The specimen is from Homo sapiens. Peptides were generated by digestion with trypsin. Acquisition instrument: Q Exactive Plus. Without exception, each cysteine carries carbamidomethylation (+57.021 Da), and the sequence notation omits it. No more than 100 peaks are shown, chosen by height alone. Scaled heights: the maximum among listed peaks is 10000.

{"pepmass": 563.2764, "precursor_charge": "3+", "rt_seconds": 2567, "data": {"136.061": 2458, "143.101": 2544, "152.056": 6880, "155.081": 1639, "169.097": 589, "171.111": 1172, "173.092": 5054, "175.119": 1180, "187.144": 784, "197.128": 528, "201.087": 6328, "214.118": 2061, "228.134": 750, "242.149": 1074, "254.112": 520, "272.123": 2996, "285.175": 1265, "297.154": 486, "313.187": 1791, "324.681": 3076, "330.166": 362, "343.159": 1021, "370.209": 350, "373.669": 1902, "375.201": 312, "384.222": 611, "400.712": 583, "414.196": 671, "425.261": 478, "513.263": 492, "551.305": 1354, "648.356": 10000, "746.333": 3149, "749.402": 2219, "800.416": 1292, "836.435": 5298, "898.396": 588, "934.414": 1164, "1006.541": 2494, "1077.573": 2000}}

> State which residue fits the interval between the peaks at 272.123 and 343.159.
Difference 71.036, in line with alanine (A) (residue mass 71.037).

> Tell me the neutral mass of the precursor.
1686.807 Da, calculated as (m/z − 1.00728) × 3.

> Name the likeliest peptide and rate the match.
{"AEAAAVAGLSTPGS[Phospho]LHR": "confident, 99%"}

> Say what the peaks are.
- int PG, 155.08
- int AV, 171.11
- a2, 173.09
- y1, 175.12
- b2, 201.09
- int AAA, 214.12
- int VAG, 228.13
- int AAV, 242.15
- b3-H2O, 254.11
- b3, 272.12
- int AAAV, 313.19
- y6-H3PO4++, 324.68
- b4, 343.16
- y6++, 373.67
- y7-H3PO4++, 375.20
- b5, 414.20
- y3, 425.26
- b6, 513.26
- y5-H3PO4, 551.31
- y6-H3PO4, 648.36
- y6, 746.33
- y7-H3PO4, 749.40
- y8-H3PO4, 836.44
- y8, 934.41
- y10-H3PO4, 1006.54
- y11-H3PO4, 1077.57

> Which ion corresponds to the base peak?
m/z 648.356 represents y6-H3PO4, namely the last 6 residues (PGSLHR), charge 1+ after loss of phosphoric acid.

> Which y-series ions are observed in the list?
y1, y3, y6 and y8.

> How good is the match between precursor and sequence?
The calculated m/z is 563.2770, so the error is -1.0 ppm.